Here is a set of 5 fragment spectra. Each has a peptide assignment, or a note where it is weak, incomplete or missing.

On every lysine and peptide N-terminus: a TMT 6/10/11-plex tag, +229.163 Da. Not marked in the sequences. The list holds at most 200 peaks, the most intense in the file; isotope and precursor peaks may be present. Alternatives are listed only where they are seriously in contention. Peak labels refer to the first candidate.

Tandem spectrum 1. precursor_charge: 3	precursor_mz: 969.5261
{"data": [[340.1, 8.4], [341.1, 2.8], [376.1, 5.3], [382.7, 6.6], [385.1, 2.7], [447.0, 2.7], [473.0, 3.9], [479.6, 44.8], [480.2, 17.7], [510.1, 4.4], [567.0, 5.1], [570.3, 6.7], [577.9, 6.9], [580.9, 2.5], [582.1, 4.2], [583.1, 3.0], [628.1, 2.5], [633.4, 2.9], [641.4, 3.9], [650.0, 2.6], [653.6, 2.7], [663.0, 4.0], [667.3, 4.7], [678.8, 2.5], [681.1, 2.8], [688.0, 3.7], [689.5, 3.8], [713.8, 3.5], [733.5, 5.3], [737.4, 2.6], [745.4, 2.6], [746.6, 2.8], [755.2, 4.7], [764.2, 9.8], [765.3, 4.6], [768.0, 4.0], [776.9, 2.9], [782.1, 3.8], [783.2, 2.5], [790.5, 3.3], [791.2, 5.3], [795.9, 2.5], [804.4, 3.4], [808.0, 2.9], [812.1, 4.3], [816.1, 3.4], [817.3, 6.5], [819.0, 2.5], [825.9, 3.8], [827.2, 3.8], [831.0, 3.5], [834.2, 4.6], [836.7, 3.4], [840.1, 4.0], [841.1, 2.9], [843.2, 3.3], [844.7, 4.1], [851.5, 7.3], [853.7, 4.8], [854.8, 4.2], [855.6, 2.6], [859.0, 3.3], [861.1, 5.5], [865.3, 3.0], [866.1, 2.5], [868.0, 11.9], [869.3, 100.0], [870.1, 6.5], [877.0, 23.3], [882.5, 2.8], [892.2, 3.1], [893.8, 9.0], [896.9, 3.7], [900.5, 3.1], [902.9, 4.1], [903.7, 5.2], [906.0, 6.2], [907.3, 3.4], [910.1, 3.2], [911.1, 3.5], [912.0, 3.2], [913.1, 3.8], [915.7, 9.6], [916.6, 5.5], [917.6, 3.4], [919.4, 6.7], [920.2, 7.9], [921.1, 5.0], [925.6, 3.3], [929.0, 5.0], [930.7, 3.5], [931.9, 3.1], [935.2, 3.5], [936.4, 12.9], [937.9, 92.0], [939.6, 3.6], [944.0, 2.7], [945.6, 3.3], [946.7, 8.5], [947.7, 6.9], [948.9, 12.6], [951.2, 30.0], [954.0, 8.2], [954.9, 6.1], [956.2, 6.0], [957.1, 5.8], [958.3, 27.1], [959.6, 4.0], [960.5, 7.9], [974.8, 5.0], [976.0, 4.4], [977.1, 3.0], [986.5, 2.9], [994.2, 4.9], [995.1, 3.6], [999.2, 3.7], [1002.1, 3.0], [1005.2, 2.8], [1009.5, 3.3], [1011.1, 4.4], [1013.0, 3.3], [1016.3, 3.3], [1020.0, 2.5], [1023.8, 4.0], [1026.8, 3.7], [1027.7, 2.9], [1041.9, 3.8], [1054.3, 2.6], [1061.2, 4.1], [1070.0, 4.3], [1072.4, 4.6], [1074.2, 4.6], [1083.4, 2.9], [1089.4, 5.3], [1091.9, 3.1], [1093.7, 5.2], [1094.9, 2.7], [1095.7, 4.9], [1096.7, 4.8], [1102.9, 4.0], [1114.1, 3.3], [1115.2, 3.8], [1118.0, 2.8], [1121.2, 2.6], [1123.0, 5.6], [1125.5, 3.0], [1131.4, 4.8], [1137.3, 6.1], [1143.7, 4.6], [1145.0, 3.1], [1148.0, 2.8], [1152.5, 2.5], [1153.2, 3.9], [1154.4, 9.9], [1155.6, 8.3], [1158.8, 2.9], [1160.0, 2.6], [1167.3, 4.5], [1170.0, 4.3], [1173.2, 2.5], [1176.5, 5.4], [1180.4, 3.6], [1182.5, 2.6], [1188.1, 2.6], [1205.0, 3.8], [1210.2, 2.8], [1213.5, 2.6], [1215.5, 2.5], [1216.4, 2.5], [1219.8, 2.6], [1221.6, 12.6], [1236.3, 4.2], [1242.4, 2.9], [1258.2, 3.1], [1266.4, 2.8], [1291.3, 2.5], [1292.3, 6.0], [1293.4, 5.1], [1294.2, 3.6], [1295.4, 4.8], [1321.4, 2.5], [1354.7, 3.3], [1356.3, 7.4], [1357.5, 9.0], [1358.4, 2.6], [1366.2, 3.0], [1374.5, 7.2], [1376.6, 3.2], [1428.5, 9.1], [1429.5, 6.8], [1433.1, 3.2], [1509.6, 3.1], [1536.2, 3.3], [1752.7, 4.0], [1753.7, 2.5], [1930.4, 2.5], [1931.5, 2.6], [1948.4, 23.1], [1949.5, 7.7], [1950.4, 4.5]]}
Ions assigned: y_7^2+ at 479.6, y_7 at 958.3, b_15^2+ at 877.0, b_15-H2O^2+ at 868.0, y_9 at 1154.4, y_5 at 764.2, y_1 at 376.1, y_5 M+1 at 765.3, b_15 at 1752.7, y_2 at 473.0, b_15 M+1 at 1753.7
Best match: TLSS[Phospho]PSLQTDGIAATPVPPPPPPK
Posterior probability: 40%
Runners-up: TLSSPSLQTDGIAAT[Phospho]PVPPPPPPK, 15%; TLSSPSLQT[Phospho]DGIAATPVPPPPPPK, 15%; TLSSPS[Phospho]LQTDGIAATPVPPPPPPK, 10%
Positional isomers that this scan does not fully resolve.

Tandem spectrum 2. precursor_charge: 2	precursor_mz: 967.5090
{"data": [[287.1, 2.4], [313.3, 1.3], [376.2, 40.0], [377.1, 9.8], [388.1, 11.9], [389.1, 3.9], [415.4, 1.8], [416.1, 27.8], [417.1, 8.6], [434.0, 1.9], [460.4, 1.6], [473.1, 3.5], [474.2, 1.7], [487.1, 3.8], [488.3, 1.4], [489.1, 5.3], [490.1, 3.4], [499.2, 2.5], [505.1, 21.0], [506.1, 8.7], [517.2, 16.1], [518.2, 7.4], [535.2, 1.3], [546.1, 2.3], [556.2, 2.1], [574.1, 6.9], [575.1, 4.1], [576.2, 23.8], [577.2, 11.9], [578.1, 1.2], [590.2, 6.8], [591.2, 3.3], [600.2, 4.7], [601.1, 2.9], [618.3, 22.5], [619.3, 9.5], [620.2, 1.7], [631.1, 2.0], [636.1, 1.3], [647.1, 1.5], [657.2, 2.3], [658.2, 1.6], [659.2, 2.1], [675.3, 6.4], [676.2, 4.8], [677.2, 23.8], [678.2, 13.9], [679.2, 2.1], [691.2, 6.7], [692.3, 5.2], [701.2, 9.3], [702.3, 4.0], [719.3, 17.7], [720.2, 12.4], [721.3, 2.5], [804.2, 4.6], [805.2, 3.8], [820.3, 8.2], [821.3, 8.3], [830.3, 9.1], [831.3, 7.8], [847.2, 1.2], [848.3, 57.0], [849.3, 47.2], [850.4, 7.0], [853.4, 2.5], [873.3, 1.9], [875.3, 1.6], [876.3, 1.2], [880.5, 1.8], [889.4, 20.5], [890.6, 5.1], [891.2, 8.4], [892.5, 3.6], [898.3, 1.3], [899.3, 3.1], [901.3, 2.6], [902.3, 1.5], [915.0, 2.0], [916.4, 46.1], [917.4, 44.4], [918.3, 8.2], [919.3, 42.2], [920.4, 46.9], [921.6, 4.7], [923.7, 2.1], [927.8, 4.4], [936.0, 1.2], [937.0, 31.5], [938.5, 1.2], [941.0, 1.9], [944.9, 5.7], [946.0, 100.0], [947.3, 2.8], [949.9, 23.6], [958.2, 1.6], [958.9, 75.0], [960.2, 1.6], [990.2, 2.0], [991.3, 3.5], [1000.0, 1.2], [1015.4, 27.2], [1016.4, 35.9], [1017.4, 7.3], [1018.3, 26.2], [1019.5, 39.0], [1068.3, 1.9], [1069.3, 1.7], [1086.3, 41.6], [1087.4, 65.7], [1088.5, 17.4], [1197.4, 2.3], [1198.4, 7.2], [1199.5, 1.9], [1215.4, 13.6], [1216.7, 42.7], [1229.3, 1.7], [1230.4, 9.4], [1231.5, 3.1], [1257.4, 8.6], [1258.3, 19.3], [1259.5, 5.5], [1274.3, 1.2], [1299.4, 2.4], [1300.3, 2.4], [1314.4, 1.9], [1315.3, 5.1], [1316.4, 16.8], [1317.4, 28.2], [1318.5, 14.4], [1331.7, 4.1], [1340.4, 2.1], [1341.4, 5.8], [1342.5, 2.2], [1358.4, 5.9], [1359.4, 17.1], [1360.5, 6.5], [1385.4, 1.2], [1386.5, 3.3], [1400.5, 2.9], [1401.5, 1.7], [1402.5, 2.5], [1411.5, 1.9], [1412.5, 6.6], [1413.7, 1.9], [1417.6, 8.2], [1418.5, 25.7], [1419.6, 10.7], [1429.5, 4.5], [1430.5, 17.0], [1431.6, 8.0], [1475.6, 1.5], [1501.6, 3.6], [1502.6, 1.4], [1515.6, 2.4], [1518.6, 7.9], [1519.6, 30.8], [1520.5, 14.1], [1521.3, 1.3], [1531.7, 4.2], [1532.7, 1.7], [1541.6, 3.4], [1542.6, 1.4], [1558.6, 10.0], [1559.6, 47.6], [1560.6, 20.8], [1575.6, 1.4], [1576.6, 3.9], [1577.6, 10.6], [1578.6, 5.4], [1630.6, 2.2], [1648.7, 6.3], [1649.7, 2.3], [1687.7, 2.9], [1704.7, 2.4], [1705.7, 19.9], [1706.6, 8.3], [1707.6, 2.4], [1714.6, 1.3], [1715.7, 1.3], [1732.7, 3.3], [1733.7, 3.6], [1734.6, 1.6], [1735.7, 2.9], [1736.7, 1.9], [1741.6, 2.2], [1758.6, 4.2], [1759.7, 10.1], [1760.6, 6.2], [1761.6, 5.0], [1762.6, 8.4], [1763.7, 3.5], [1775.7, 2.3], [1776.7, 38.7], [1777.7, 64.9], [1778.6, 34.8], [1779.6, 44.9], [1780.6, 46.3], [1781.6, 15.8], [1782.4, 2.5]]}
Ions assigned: b_6 at 848.3, y_7 at 916.4, b_7 at 919.3, y_9 at 1086.3, y_1 at 376.2, b_2 at 416.1, y_8 at 1015.4, b_8 at 1018.3, y_4 at 677.2, y_3 at 576.2, b_4 at 618.3, y_2 at 505.1, b_5 at 719.3, y_11 at 1316.4, b_3 at 517.2, y_4 M+1 at 678.2, a_2 at 388.1, y_3 M+1 at 577.2, b_14 at 1558.6, y_1 M+1 at 377.1, b_4 M+1 at 619.3, b_5-H2O at 701.2, b_6-H2O at 830.3, y_2 M+1 at 506.1, b_2 M+1 at 417.1, b_11 at 1257.4, a_6 at 820.3, y_12 at 1417.6, y_13 at 1518.6, b_3 M+1 at 518.2, a_4 at 590.2, a_5 at 691.2, a_3 at 489.1, b_4-H2O at 600.2, b_13 at 1429.5, y_2-H2O at 487.1, y_13-NH3 at 1501.6, y_7-NH3 at 899.3, b_7-H2O at 901.3, b_3-H2O at 499.2, b_1 at 287.1, b_7-H2O M+1 at 902.3, y_13-NH3 M+1 at 1502.6
Best match: GETTTEAVD[Dehydrated]AATAEK
Posterior probability: 85%

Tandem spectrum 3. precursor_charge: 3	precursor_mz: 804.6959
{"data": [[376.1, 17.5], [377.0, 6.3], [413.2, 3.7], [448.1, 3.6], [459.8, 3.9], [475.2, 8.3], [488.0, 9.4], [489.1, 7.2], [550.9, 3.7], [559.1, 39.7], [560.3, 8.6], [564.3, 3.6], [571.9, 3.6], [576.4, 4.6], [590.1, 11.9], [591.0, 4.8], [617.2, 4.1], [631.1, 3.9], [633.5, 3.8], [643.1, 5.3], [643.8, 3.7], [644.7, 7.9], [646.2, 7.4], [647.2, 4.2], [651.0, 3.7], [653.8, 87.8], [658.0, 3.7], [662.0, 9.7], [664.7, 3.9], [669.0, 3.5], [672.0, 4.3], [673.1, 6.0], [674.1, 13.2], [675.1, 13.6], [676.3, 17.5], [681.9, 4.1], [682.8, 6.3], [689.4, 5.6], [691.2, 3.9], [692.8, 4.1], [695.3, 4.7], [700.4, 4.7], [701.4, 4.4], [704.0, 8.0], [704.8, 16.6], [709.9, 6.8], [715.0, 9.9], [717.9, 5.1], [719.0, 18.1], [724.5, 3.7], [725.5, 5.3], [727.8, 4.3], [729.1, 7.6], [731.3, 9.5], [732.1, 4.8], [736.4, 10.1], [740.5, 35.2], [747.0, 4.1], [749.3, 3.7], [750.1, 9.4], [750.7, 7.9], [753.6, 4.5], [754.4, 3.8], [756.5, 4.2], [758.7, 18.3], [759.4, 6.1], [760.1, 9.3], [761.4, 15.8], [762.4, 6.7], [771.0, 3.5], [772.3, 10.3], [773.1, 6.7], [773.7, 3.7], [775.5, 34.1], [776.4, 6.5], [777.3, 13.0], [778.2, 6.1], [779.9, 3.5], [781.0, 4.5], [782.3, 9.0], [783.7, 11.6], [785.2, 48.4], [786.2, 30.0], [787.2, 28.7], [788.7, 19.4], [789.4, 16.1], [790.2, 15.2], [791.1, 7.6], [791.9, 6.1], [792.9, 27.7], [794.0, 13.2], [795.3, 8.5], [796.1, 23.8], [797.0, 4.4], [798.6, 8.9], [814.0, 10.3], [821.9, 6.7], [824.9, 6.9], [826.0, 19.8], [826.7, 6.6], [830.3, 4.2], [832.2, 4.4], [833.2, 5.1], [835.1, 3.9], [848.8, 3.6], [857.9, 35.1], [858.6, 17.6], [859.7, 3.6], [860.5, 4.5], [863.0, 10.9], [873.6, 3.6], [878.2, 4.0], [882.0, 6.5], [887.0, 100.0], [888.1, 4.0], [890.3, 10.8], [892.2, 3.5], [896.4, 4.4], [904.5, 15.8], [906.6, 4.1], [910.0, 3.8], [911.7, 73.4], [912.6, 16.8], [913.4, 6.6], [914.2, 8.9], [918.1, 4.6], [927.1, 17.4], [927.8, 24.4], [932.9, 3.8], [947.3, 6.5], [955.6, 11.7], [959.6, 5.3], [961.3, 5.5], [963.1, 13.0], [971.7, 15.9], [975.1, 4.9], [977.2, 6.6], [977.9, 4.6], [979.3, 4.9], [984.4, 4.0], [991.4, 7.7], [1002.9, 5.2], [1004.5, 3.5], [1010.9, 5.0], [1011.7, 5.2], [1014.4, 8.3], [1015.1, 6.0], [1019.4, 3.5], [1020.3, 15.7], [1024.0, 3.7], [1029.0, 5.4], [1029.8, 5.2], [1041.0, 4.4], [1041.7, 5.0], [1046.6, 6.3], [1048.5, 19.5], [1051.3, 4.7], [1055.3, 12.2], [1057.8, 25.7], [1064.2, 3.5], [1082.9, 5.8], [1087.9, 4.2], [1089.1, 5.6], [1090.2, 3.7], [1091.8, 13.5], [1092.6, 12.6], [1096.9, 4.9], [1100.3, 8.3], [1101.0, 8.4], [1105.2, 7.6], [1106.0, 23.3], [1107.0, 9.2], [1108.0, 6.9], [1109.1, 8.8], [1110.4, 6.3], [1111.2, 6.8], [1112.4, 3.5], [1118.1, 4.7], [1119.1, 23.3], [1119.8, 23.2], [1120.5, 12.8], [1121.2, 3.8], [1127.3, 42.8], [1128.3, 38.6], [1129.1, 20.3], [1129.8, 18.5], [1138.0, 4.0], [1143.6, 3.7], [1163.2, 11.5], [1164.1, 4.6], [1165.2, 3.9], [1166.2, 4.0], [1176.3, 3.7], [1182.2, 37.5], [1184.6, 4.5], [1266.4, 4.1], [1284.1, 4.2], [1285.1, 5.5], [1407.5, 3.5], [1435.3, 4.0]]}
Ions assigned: -
Best match: unassigned

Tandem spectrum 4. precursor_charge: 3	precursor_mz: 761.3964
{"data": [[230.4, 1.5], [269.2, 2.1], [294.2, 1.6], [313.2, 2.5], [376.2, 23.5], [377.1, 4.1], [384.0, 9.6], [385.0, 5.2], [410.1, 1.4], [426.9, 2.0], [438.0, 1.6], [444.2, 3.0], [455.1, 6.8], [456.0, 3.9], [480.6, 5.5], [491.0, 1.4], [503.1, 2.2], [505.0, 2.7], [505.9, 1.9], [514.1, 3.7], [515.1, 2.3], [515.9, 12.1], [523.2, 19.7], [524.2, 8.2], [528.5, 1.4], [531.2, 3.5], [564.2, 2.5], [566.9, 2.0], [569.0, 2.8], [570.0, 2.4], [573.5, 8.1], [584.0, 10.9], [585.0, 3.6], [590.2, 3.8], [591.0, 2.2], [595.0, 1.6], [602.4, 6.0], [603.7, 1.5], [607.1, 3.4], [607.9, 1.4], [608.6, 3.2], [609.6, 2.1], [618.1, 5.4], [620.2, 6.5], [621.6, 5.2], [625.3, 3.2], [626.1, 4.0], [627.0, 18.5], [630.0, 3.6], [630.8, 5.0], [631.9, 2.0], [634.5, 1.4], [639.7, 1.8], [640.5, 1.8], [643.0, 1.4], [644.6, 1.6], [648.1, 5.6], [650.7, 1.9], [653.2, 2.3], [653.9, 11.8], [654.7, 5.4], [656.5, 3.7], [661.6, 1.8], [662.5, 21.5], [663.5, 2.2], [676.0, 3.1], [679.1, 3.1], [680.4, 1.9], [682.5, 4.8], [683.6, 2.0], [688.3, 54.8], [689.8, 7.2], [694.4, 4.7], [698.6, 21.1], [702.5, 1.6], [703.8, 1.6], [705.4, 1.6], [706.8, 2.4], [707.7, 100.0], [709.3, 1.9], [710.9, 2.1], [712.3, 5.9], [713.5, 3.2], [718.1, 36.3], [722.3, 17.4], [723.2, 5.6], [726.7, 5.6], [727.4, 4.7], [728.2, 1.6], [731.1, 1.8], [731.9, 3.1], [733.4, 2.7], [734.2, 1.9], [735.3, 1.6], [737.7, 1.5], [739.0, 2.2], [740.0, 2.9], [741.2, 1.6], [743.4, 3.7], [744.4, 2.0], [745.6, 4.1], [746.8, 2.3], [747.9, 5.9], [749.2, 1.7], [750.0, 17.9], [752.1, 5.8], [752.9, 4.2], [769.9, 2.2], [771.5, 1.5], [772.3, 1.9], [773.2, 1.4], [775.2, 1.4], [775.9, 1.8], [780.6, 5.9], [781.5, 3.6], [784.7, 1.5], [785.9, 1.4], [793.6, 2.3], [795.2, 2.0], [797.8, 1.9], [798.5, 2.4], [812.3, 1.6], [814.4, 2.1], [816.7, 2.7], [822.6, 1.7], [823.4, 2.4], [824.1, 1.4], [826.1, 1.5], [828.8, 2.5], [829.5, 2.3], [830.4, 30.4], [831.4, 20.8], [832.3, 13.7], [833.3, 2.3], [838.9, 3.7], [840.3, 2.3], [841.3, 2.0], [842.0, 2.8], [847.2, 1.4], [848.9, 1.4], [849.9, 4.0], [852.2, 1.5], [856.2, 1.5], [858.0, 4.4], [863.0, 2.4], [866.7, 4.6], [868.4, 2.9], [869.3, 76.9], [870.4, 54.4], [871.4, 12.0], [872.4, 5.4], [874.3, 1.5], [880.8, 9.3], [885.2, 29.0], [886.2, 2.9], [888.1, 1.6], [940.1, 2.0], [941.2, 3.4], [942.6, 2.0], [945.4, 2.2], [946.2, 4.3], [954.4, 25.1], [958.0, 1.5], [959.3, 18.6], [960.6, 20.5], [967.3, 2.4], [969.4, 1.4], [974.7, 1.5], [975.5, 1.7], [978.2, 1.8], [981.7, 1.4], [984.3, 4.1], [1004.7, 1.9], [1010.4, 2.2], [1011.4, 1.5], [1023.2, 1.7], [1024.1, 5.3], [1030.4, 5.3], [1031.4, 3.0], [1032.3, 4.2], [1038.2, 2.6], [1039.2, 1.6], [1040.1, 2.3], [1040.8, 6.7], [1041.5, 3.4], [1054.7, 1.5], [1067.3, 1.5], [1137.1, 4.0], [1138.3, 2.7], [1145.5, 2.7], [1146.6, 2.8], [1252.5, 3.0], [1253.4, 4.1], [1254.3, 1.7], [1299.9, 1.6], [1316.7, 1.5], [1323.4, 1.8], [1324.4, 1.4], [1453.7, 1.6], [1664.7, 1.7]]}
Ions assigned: y_11^2+ at 707.7, b_5 at 869.3, b_5 M+1 at 870.4, b_11-H2O^2+ at 718.1, y_5 at 830.4, b_15^2+ at 954.4, y_1 at 376.2, b_10^2+ at 662.5, y_11-NH3^2+ or y_11-H2O^2+ at 698.6, y_5 M+1 at 831.4, y_2 at 523.2, y_6 at 959.3, b_9^2+ at 627.0, b_4 at 722.3, y_7^2+ at 515.9, b_14^2+ at 880.8, y_2 M+1 at 524.2, y_8^2+ at 573.5, y_3 at 620.2, b_11^2+ at 726.7, b_4 M+1 at 723.2, y_7 at 1030.4, y_1 M+1 at 377.1, b_2 at 444.2, y_7 M+1 at 1031.4, b_9 at 1252.5, y_8 at 1145.5, y_4 at 733.4
Best match: TLYDFPGNDAED[Dehydrated]LPFK
Posterior probability: 75%
Runners-up: TLYDFPGNDAE[Dehydrated]DLPFK, 10%
Positional isomers that this scan does not fully resolve.

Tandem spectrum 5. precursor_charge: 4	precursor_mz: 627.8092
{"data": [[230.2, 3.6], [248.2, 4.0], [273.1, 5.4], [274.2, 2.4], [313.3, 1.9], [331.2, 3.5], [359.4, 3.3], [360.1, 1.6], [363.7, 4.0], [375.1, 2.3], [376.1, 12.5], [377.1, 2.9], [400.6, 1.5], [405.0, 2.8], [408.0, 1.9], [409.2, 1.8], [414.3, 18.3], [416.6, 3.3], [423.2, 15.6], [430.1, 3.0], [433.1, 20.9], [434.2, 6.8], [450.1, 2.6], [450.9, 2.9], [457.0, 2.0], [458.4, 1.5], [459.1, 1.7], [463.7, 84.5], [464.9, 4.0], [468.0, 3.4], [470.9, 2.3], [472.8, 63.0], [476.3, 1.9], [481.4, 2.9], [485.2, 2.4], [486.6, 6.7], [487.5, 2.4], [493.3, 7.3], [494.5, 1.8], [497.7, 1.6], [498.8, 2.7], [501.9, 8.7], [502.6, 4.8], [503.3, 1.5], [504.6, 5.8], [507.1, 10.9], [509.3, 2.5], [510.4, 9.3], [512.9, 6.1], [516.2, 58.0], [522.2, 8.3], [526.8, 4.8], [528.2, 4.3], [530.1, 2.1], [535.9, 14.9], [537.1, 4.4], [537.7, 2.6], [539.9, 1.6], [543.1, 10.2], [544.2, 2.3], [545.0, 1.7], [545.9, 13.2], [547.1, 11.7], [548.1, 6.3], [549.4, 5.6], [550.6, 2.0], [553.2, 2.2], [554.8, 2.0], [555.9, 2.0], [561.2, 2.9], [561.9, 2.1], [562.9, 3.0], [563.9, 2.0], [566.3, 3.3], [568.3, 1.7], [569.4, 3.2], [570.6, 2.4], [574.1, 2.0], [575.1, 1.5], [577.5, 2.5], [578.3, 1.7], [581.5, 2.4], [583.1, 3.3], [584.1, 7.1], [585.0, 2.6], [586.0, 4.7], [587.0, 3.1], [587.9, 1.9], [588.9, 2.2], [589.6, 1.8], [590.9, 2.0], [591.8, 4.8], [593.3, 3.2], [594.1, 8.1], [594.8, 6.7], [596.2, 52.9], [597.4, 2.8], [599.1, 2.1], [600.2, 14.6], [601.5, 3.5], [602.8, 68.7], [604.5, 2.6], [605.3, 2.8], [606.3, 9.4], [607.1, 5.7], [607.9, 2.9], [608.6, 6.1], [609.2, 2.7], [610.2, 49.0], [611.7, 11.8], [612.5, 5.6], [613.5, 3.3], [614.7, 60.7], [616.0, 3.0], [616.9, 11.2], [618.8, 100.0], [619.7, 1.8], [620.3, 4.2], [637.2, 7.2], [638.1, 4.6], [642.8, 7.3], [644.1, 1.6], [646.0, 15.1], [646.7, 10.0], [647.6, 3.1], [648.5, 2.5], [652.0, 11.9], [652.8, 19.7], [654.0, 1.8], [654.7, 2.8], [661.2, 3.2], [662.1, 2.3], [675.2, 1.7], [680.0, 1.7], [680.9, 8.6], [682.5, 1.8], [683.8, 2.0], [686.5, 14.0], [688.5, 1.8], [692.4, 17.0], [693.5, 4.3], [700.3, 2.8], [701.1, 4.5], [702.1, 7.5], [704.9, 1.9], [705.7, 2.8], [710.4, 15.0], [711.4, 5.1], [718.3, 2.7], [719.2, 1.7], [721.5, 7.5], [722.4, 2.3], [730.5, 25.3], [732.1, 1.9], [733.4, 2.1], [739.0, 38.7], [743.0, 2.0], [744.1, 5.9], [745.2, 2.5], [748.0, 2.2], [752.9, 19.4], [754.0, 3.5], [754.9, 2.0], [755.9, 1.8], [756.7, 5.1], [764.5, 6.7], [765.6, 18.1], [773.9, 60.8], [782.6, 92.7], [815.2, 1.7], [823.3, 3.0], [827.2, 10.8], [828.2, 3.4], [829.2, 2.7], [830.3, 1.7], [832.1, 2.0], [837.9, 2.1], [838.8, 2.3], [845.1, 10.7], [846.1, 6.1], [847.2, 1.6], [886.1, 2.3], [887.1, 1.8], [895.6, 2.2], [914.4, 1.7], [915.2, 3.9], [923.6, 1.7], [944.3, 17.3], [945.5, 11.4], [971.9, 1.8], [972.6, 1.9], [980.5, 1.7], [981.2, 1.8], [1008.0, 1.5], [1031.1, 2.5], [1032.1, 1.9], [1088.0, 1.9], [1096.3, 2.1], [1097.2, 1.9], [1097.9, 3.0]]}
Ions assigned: y_14^2+ at 782.6, y_10^2+ at 602.8, b_8^2+ at 472.8, y_13^2+ at 739.0, y_2 at 433.1, b_12^2+ at 652.8, b_14^2+ at 752.9, b_8 at 944.3, y_12^2+ at 710.4, y_9^2+ at 545.9, y_1 at 376.1, b_8 M+1 at 945.5, y_11^2+ at 646.7, b_4-H2O at 510.4, y_2 M+1 at 434.2, b_4 at 528.2, y_1 M+1 at 377.1, y_5 at 718.3
Best match: GPSGTDTVSGQSNSGNNGNNGK with an M+1 precursor
Posterior probability: 99%

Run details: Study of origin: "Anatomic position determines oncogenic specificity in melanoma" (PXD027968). Species: Homo sapiens. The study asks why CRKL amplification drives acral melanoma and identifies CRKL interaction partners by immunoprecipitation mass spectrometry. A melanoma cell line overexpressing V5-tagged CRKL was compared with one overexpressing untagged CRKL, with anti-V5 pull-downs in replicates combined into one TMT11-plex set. Sample conditions: strain: WM3918; material: melanoma cells; genotype: CRKL overexpression; extract: anti-V5 immunoprecipitation; multiplexed groups: V5-tagged CRKL bait (6 replicates) and untagged CRKL control (5 replicates). Enzyme: trypsin. Peptides were fragmented with CID and the spectra were recorded on Orbitrap Fusion Lumos. The fragment scans are low resolution (about ±0.5 m/z).